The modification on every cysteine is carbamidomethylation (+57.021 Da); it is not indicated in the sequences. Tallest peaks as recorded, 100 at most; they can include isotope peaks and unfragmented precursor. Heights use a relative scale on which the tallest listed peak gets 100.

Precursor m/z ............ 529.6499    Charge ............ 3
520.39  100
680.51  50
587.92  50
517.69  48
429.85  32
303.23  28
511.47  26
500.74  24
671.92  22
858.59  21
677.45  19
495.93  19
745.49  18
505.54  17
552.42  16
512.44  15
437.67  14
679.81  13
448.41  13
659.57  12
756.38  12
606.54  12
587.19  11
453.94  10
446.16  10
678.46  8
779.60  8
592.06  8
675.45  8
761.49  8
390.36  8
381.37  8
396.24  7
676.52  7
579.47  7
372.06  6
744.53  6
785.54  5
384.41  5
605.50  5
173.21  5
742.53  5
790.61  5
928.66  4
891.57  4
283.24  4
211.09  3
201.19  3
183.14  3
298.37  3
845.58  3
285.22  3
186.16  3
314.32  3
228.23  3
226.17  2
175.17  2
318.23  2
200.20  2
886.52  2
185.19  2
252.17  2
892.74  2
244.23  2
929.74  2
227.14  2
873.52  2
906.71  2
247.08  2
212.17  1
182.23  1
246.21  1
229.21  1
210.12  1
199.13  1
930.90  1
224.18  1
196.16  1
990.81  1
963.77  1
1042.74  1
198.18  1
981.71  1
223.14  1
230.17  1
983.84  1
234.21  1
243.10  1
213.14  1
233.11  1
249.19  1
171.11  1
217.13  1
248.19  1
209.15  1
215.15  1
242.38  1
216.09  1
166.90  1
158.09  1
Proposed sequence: QVGQAIVTIATSR[Label:13C(6)15N(4)]PK[Label:13C(6)15N(2)], 0.99
Modifications: a heavy SILAC label on R13 and a heavy SILAC label on K15
Chemical formula: C56[13C]12H121N15[15N]6O21
Cleavages seen: 10 of 14
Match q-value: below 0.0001
Observed mass: 1585.928 Da
Explained peaks: 505.54 y4, 606.54 y5, 677.45 y6, 790.61 y7, 891.57 y8, 495.93 y9++, 552.42 y10++, 587.92 y11++, 680.51 y13++, 228.23 b2, 285.22 b3, 779.60 b8-H2O, 390.36 b8-H2O++, 200.20 a2, 659.57 y6-H2O or b13-H2O++, 678.46 y6 isotope, 892.74 y8 isotope

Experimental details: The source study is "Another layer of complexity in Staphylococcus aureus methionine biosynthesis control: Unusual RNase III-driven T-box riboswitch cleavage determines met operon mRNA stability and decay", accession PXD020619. The sample was taken from Staphylococcus aureus subsp. aureus str. Newman. The sample: strain: Newman; material: cells; medium: chemically defined medium without methionine; treatment: methionine addition after methionine deprivation; dose: 10 mM methionine. The protein sample was treated with trypsin for digestion. Fragment m/z values are accurate only to about 0.5.